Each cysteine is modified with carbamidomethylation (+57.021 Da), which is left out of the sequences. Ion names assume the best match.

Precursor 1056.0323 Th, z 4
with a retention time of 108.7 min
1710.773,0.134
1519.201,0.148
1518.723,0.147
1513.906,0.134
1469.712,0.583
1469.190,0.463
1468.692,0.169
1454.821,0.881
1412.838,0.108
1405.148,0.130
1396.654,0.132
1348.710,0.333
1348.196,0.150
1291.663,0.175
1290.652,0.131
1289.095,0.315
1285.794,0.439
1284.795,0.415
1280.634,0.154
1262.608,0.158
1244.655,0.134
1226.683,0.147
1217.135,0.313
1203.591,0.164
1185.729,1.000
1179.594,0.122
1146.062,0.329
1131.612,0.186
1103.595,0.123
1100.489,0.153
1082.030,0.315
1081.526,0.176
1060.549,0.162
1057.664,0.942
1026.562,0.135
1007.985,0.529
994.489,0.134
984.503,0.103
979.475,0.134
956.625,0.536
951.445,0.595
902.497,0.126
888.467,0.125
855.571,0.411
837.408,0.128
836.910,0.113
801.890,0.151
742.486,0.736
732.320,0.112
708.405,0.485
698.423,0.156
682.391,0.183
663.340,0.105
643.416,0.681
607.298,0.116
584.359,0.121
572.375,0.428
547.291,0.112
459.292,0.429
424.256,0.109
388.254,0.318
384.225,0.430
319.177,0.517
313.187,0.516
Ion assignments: y4 at 388.254, y5 at 459.292, y6 at 572.375, y7 at 643.416, y8 at 742.486, y9 at 855.571, y10 at 956.625, y11 at 1057.664, y12 at 1185.729, y13 at 1284.795, y14 at 1412.838, y15 at 1513.906, b3 at 313.187, b4 at 384.225, b5 at 547.291, b12++ at 663.340, b15++ at 836.910, b17++ at 951.445, b18++ at 1007.985, b19++ at 1081.526, b20++ at 1146.062, b23++ at 1289.095, b25++ at 1405.148, b26++ at 1469.190, b27++ at 1518.723, y12-H2O++ at 584.359, y14-NH3++ at 698.423, b15++ 13C at 837.408, b19++ 13C at 1082.030, y13 13C at 1285.794
Match: AIQAYGMKPHDIFEANDLFEN[Deamidated]GNMTQVQTTLVALAGLAK
Probability: 80%
Alternatives: AIQAYGMKPHDIFEANDLFENGN[Deamidated]MTQVQTTLVALAGLAK - 15%
Localization is not certain.
Organism: Homo sapiens

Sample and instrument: Sampled organism(s): Homo sapiens. Recorded for this sample: material: lung tissue; clinical group: adjacent non-malignant lung tissue; method: nanoLC-MS/MS, Q Exactive Plus, data-dependent, label-free. Proteolytic enzyme: trypsin. Fragmentation = HCD.